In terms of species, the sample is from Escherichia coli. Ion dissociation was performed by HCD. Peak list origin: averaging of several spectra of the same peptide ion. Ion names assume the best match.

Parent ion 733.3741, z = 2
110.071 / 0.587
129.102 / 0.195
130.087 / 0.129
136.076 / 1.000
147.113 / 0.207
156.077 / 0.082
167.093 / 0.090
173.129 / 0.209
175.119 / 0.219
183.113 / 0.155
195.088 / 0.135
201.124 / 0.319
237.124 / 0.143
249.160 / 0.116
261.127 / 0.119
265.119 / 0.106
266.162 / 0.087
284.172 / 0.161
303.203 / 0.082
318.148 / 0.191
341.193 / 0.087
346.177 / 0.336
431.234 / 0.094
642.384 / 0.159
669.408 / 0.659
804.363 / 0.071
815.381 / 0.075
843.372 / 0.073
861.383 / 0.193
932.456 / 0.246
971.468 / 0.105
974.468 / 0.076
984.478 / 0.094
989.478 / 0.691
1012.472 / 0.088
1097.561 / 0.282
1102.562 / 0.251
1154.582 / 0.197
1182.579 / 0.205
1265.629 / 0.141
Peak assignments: 932.456 is y9, 989.478 is y10, 1102.562 is y11, 1265.629 is y12, 201.124 is b2, 971.468 is y10-H2O, 183.113 is b2-H2O, 346.177 is b3-H2O, 173.129 is a2, 167.093 is int. GH-CO, 195.088 is int. GH, 237.124 is int. TY-CO, 265.119 is int. TY, 431.234 is int. YIGP, 110.071 is H immonium, 136.076 is Y immonium
Proposed peptide: VTYIGPSGSQIGHK + a sodium ion in place of a proton (+21.982 Da) (site open) (tentative, 55%) / VTYLGPSGSQIGHK + a sodium ion in place of a proton (+21.982 Da) (site open) (doubtful, 35%)